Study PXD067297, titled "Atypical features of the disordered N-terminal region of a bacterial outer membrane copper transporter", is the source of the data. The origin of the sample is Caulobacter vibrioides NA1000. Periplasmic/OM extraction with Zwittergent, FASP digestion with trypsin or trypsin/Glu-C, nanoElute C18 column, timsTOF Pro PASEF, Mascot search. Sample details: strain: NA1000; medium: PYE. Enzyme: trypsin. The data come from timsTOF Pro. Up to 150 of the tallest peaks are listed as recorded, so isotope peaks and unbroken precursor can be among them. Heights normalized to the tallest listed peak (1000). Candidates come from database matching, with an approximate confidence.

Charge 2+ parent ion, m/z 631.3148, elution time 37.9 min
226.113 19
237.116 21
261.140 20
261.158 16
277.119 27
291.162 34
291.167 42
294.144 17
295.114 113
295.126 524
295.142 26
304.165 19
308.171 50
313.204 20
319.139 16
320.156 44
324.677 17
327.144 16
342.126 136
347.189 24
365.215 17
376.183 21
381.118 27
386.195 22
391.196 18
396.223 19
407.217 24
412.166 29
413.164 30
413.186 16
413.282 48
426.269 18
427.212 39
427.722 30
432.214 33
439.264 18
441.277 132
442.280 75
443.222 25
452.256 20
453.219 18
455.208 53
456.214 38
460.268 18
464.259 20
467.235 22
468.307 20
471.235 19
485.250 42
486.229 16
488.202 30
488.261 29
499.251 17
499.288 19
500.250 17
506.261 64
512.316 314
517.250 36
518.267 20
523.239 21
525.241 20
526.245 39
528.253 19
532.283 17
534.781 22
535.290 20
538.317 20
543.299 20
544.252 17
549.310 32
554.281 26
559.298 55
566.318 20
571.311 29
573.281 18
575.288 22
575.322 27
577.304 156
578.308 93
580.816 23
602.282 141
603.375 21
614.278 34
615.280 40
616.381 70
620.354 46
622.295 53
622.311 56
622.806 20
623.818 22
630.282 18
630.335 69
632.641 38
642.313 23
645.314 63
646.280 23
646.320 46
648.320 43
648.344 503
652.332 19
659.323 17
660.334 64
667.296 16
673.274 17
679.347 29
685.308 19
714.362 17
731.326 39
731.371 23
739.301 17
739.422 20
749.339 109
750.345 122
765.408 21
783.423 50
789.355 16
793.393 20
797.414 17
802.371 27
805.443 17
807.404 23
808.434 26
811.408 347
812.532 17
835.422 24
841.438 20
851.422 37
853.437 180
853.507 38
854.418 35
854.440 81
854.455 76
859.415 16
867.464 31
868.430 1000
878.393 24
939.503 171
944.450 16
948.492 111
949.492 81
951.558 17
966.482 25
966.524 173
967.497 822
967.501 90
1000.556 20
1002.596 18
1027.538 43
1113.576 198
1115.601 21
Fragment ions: 295.13 [y(2) +FE], 614.28 [y(5) +YGV], 685.31 [y(6) +A], 308.17 [b(3) +HGL], 506.26 [b(5) +PT], 577.30 [b(6) +A], 648.34 [b(7) +A], 324.68 [b(7)++], 811.41 [b(8) +Y], 868.43 [b(9) +G], 967.50 [b(10) +V], 277.12 [y(2)-H2O], 376.18 [y(3)-H2O], 667.30 [y(6)-H2O], 488.26 [b(5)-H2O], 559.30 [b(6)-H2O], 793.39 [b(8)-H2O], 549.31 [a(6)], 939.50 [a(10)], 622.31 [precursor-H2O++], 304.17 [GVF internal], 391.20 [AYGV internal], 578.31 [b(6) isotope]
Candidate peptides:
* HGLPTAAYGVFE (near certain)
Modified residues: none | Calculated mass: 1260.6139 Da | Matched intensity: 36% | Cleavages seen: 7 of 11 | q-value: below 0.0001 | Organism: Caulobacter vibrioides | Precursor neutral mass: 1260.615 Da | Specificity: one end was not made by the enzyme